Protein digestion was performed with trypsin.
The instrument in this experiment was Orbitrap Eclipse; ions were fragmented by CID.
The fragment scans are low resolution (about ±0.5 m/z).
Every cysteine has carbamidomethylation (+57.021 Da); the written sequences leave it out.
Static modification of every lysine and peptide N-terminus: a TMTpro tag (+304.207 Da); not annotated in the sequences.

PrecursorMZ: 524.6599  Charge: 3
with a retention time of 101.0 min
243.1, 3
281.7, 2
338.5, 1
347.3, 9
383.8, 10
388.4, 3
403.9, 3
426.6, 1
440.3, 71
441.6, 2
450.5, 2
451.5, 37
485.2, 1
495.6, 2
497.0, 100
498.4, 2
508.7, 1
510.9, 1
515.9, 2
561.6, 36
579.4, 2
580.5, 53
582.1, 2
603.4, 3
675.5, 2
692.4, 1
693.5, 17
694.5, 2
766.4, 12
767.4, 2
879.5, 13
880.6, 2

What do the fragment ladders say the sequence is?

The uncharged mass of the precursor at m/z 524.6599 (3+) is 1570.958 Da.

From a start of water plus a proton (19.018), the y ions read from the C-terminal end:
y1 451.5: +432.5 = K(+304.21)
y2 580.5: +129.0 = E
y3 693.5: +113.0 = L/I
Between the last y ion and the whole peptide (MH+): 878.5 = a stretch that the mass alone does not identify

Starting from a proton (1.007), the b series reads from the N-terminus:
b? 603.4: +602.4 = a stretch that the mass alone does not identify
b? 766.4: +163.0 = Y
b? 879.5: +113.1 = L/I
From the final b ion to the whole peptide (MH+ minus water): 674.5 = a stretch that the mass alone does not identify

These steps get as far as [gap 602.4]YLLEK, leaving the gaps open. Mass does not tell L from I, so L stands for either.

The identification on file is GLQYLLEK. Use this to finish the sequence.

602.4 = [+304.2071]-GLQ (calculated 602.371)
The whole peptide comes to 1570.958 Da, against 1570.958 measured.

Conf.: very strong
Peak labels:
347.3 → y3++
383.8 → b4++
403.9 → y4++
440.3 → b5++
451.5 → y1
497.0 → b6++
561.6 → b7++
580.5 → y2
603.4 → b3
693.5 → y3
694.5 → y3 13C
766.4 → b4
767.4 → b4 13C
879.5 → b5
880.6 → b5 13C